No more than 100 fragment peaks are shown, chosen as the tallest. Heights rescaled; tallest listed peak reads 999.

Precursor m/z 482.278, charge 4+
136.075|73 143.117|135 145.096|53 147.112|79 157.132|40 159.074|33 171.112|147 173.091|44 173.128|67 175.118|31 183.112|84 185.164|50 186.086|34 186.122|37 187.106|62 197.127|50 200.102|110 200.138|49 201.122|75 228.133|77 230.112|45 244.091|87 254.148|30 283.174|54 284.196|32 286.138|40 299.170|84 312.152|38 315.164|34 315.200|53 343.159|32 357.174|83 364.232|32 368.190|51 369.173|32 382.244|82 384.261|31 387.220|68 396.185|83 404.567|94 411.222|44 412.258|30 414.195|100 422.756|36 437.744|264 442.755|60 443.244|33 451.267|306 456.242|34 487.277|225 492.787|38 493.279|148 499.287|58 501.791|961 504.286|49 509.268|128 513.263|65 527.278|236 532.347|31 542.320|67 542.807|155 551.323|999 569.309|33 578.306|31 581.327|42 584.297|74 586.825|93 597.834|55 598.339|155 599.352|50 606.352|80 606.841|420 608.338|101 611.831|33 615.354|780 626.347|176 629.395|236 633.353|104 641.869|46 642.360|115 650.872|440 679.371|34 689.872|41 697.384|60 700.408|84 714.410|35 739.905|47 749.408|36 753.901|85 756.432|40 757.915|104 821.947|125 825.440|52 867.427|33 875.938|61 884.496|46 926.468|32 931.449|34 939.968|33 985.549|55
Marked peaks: 147.112 [y1], 504.286 [y5], 422.756 [y8(2+)], 451.267 [y9(2+)], 501.791 [y10(2+)], 551.323 [y11(2+)], 615.354 [y12(2+)], 650.872 [y13(2+)], 700.408 [y14(2+)], 757.915 [y15(2+)], 821.947 [y17(2+)], 171.112 [b2], 284.196 [b3], 527.278 [b6], 626.347 [b7], 697.384 [b8], 825.440 [b9], 186.122 [y2-H2O], 187.106 [y2-NH3], 884.496 [y9-NH3], 442.755 [y9-NH3(2+)], 985.549 [y10-NH3], 492.787 [y10-H2O(2+)], 493.279 [y10-NH3(2+)], 542.320 [y11-H2O(2+)], 542.807 [y11-NH3(2+)], 606.352 [y12-H2O(2+)], 606.841 [y12-NH3(2+)], 641.869 [y13-H2O(2+)], 642.360 [y13-NH3(2+)], 749.408 [y15-NH3(2+)], 509.268 [b6-H2O], 608.338 [b7-H2O], 679.371 [b8-H2O], 143.117 [a2], 499.287 [a6], 159.074 [internal TG], 173.128 [internal VT-CO], 183.112 [internal VT-H2O], 200.102 [internal AQ], 200.138 [internal QV-CO], 201.122 [internal VT], 228.133 [internal QV], 230.112 [internal TGA], 244.091 [internal GAD], 286.138 [internal ADV], 299.170 [internal VAQ], 343.159 [internal GADV], 357.174 [internal LGAD], 414.195 [internal DVAQ]
Ranking:
1. LGLGADVAQVTGALRSGRGK (99%)
PTMs: none
Molecular formula: C81H144N28O26
Share of listed intensity explained: 70%
Precursor neutral mass: 1925.083 Da

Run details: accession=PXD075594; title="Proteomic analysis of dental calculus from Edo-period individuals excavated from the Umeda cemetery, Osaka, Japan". Enzyme: trypsin. Precursors were fragmented using HCD; instrument: Q Exactive Plus.